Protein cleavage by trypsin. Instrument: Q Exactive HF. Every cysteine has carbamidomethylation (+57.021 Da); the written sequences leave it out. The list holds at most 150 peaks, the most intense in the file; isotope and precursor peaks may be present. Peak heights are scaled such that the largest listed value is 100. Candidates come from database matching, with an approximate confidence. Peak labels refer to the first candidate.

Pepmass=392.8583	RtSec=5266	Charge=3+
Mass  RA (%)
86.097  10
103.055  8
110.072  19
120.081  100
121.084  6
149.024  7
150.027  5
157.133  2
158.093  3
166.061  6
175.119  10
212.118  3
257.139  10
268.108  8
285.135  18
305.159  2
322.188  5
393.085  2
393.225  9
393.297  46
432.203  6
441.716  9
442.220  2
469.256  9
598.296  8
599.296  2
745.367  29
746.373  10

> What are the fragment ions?
- 110.072: imm(H)
- 120.081: imm(F)
- 121.084: imm(F) iso1
- 158.093: y(1)-NH3
- 175.119: y(1)
- 257.139: internal FH-CO
- 285.135: internal FH
- 305.159: y(2)-NH3
- 322.188: y(2)
- 432.203: b(3)
- 441.716: y(6)²⁺
- 442.220: y(6)²⁺ iso1
- 469.256: y(3)
- 598.296: y(4)
- 599.296: y(4) iso1
- 745.367: y(5)
- 746.373: y(5) iso1

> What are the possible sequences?
FFHFEFFR - high

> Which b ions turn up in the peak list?
b3.

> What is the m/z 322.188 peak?
m/z 322.188: y(2), the last 2 residues (FR), charge 1+.

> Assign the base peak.
m/z 120.081 represents imm(F), namely the immonium ion of phenylalanine.